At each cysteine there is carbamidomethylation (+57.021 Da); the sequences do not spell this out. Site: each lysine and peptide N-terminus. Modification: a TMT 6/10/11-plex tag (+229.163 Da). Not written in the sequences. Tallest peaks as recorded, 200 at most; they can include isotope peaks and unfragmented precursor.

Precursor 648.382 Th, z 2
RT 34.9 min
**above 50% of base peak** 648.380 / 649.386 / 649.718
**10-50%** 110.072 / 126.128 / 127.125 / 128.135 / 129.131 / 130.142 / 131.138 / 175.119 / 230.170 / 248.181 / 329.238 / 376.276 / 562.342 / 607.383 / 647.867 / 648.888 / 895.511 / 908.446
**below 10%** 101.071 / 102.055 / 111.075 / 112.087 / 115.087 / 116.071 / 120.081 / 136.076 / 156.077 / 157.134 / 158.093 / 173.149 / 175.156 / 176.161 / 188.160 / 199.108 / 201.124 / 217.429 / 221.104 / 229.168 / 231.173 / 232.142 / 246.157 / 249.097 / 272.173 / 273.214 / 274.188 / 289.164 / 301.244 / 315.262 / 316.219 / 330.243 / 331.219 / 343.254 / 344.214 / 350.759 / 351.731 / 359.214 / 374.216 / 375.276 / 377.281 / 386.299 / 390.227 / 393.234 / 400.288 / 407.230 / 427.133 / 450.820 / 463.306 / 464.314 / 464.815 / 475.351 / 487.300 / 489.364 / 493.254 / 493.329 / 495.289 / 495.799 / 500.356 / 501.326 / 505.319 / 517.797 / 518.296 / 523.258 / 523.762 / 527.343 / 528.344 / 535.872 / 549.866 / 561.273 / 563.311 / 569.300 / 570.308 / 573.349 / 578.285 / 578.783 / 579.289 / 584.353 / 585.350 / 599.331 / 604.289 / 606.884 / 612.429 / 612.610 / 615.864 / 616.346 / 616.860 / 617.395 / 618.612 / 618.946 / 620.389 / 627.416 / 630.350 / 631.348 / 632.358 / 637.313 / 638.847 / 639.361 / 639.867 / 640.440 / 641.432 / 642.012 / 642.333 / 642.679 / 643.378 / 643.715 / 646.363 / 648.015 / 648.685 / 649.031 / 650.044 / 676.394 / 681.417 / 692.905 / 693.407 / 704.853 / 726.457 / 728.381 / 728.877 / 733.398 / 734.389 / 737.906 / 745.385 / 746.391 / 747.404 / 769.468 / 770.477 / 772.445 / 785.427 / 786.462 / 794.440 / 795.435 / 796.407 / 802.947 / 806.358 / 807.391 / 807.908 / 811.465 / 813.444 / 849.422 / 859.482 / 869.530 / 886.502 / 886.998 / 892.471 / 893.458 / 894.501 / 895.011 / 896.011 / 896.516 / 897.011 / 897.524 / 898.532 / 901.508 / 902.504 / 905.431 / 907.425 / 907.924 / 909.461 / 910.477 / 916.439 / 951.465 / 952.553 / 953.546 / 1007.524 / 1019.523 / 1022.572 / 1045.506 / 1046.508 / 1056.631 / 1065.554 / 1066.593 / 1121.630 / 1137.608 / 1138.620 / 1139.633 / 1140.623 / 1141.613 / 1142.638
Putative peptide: NPEPELLVR
Est. probability: 90%
Next best: none close
PTMs: only the fixed ones; Molecular formula: C55[13C]4H99N14[15N]O17
Peak labels:
y_1	175.119
y_2	274.188
y_4	500.356
y_6	726.457
y_8	952.553
b_1	344.214
b_3	570.308
b_5	796.407
b_7	1022.572
y_1-NH3	158.093
b_6-NH3	892.471
a_1	316.219
p-NH3++	639.867
p++	648.380
immonium E	102.055
immonium R-NH3	112.087
cleaved tag	230.170
reporter ion	126.128
reporter ion	127.125
reporter ion	128.135
reporter ion	129.131
reporter ion	130.142
reporter ion	131.138
cleaved tag isotope	231.173

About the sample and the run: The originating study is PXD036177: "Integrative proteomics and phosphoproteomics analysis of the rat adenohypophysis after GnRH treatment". The sample material stems from Rattus norvegicus. The sample: material: adenohypophysis; multiplexed conditions: negative control and GnRH (gonadorelin) treated. Digest: trypsin. Instrument: Q Exactive HF; fragmentation: HCD.